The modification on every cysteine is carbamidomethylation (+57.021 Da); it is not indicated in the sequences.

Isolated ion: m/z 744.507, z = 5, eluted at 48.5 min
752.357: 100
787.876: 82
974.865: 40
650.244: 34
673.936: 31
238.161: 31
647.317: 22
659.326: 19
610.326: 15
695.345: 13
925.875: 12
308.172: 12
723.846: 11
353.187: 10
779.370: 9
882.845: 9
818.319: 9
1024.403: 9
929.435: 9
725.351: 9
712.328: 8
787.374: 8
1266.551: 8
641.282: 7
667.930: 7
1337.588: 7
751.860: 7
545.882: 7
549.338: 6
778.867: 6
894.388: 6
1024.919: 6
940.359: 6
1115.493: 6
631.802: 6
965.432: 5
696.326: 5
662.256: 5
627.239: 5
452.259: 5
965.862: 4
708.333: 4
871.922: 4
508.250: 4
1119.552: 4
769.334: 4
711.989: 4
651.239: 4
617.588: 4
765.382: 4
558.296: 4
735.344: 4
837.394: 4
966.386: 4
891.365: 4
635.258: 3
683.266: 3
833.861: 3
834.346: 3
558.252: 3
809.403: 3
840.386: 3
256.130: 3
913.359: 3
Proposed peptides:
#1 GHLAEAEGHR(+6.02)DT(+79.97)CDEDS(+79.97)VAGESDR(+6.02)IDDGTVNGR(+6.02) (good, 85%)
Modifications: a heavy SILAC label on R10, phosphorylation on T12, phosphorylation on S17, a heavy SILAC label on R24 and a heavy SILAC label on R33; Formula: C120[13C]18H220N48O66P2S; Bond coverage: 9 of 32; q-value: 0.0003; Taxon: Homo sapiens; Order not fixed by the main ion series: G1-L3, A4-E5, A6-E7, G8-D14, S17-V18, G20-N31, G32-R33
Peak assignments: 238.161 (y2) | 308.172 (b3) | 508.250 (b5) | 545.882 (b14^3) | 627.239 (b16^3) | 631.802 (b12-98^2) | 708.333 (b7) | 751.860 (y14^2) | 769.334 (b14-98^2) | 778.867 (y15-17^2) | 779.370 (y15-17^2 isotope) | 787.374 (y15^2) | 818.319 (b14^2) | 833.861 (b15-98^2) | 882.845 (b15^2) | 891.365 (b16-98^2) | 940.359 (b16^2) | 974.865 (b17-98^2) | 1024.403 (b18-98^2)

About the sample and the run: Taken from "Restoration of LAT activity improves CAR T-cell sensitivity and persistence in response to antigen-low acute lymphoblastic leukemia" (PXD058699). Species: Homo sapiens. Conditions of this sample: strain: Jurkat (CD22BBz CAR clone) co-incubated with NALM6; material: cells; time: 15 min co-incubation; extract: phosphopeptides (TiO2 and Fe-NTA enrichment); fraction: high pH fraction 5. Proteins were subjected to digestion with trypsin. Instrument used: Q Exactive HF-X. Fragmentation used: HCD.